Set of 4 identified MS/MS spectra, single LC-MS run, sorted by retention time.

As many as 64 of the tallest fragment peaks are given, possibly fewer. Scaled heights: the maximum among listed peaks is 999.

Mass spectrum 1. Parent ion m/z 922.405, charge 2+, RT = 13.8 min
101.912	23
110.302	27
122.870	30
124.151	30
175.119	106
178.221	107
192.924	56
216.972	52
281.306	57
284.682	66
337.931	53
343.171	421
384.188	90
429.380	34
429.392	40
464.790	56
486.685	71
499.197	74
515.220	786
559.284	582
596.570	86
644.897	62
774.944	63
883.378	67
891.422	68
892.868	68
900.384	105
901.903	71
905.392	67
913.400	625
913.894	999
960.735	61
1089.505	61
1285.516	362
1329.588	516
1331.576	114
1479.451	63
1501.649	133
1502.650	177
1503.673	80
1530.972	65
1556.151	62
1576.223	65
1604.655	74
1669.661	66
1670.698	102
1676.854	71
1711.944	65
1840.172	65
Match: RADGDHC[Carbamidomethyl]ASVTDSAPER
Certainty: very likely
Close rivals: none close
Cleavages seen: 4 of 16; Neutral mass: 1842.795 Da; Residues the ladder does not order: R1-D3, G4-D5, H6-D12, S13-E16
Identified fragments:
175.119,y1 +R
559.284,y5
1329.588,y12
1501.649,y14 +GD
343.171,b3 +RAD
515.220,b5 +GD
1285.516,b12
1669.661,b16
384.188,y3-NH3
913.400,prec-H2O++
913.894,prec-NH3++
1502.650,y14 M+1

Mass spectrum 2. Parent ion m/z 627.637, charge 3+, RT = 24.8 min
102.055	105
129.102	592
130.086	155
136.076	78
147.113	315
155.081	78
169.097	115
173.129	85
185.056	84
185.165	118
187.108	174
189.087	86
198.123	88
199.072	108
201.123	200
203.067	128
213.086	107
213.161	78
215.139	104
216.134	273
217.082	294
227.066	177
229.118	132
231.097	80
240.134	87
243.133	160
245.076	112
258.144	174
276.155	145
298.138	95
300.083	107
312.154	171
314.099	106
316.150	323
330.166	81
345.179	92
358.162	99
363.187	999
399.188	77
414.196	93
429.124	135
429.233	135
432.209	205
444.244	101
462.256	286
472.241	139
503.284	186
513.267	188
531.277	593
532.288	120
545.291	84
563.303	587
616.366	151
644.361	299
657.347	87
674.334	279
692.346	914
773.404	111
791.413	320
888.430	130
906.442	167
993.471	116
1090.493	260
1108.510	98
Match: SKSEVIEDSDVETVSEK
Certainty: near certain
Close rivals: none close
Cleavages seen: 14 of 16; Neutral mass: 1879.889 Da; Residues the ladder does not order: S1-K2, S3-E4
Identified fragments:
147.113,y1 +K
276.155,y2 +E
363.187,y3 +S
462.256,y4 +V
563.303,y5 +T
692.346,y6 +E
791.413,y7 +V
906.442,y8 +D
993.471,y9 +S
1108.510,y10 +D
216.134,b2 +SK
432.209,b4 +SE
531.277,b5 +V
644.361,b6 +I
773.404,b7 +E
888.430,b8 +D
1090.493,b10 +SD
129.102,y1-H2O
130.086,y1-NH3
258.144,y2-H2O
345.179,y3-H2O
444.244,y4-H2O
545.291,y5-H2O
674.334,y6-H2O
198.123,b2-H2O
414.196,b4-H2O
513.267,b5-H2O
503.284,a5
616.366,a6
169.097,internal-VS-H2O
173.129,internal-TV-CO
185.056,internal-DS-H2O
185.165,internal-VI-CO
187.108,internal-VS
189.087,internal-SE-CO
199.072,internal-SE-H2O
201.123,internal-TV
203.067,internal-DS
213.086,internal-ET-H2O
213.161,internal-VI
215.139,internal-IE-CO
217.082,internal-SE
227.066,internal-ED-H2O
229.118,internal-EV
231.097,internal-ET
243.133,internal-IE
245.076,internal-ED
298.138,internal-SEV-H2O
312.154,internal-VET-H2O
316.150,internal-SEV
330.166,internal-VET
358.162,internal-IED
429.233,internal-SEVI
102.055,imm E

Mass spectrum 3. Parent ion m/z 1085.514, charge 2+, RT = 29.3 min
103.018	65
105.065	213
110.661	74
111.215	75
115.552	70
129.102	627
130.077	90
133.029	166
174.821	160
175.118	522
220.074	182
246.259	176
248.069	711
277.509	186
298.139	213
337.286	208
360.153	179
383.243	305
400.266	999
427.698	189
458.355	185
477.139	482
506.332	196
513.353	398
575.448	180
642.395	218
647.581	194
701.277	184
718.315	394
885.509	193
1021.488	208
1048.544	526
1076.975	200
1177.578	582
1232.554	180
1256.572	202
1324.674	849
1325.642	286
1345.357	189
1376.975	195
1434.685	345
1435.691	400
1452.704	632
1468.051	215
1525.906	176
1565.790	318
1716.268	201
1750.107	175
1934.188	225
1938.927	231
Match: SC[Carbamidomethyl]NDKLQFEYNEEIPKR
Certainty: near certain
Close rivals: none close
Cleavages seen: 11 of 16; Neutral mass: 2169.013 Da; Residues the ladder does not order: S1-C2, N3-D4, Y10-E12, P15-K16
Identified fragments:
175.118,y1 +R
400.266,y3 +PK
513.353,y4 +I
642.395,y5 +E
1048.544,y8 +YNE
1177.578,y9 +E
1324.674,y10 +F
1452.704,y11 +Q
1565.790,y12 +L
248.069,b2 +SC[Carbamidomethyl]
477.139,b4 +ND
718.315,b6 +KL
383.243,y3-NH3
1434.685,y11-H2O
1435.691,y11-NH3
220.074,a2

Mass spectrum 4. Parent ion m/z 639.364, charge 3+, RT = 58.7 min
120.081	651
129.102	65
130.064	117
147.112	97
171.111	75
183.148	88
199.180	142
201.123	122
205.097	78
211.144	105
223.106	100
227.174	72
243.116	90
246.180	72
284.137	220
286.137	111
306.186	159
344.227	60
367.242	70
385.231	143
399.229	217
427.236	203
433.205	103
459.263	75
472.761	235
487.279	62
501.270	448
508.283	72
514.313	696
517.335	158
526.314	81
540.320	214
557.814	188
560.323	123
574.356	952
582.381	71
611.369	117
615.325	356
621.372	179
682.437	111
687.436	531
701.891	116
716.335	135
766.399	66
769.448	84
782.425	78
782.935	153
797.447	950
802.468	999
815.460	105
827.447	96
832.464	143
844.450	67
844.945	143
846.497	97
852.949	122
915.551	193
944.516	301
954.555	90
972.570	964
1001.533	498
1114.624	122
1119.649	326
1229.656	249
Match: RPLFPWFGLDIGGTLVK
Certainty: near certain
Close rivals: none close
Cleavages seen: 12 of 16; Neutral mass: 1915.070 Da; Residues the ladder does not order: R1-L3, G13-L15
Identified fragments:
147.112,y1 +K
246.180,y2 +V
517.335,y5 +GTL
574.356,y6 +G
687.436,y7 +I
344.227,y7++
802.468,y8 +D
915.551,y9 +L
972.570,y10 +G
1119.649,y11 +F
560.323,y11++
701.891,y13++ +PW
367.242,b3 +RPL
514.313,b4 +F
611.369,b5 +P
306.186,b5++
797.447,b6 +W
399.229,b6++
944.516,b7 +F
472.761,b7++
1001.533,b8 +G
501.270,b8++
1114.624,b9 +L
557.814,b9++
1229.656,b10 +D
615.325,b10++
129.102,y1-H2O
954.555,y10-H2O
827.447,b15-NH3++
769.448,a6
171.111,internal-GL
183.148,internal-PL-CO
205.097,internal-FG
211.144,internal-PL
284.137,internal-PW
286.137,internal-GLD
120.081,imm F

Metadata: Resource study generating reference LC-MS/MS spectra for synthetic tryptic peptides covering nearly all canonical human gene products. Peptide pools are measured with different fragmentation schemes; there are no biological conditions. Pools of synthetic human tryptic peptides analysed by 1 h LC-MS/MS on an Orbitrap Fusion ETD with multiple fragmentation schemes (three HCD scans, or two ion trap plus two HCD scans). Conditions of this sample: run type: standard. The experiment used HCD for fragmentation. These are synthetic peptides, not a digest.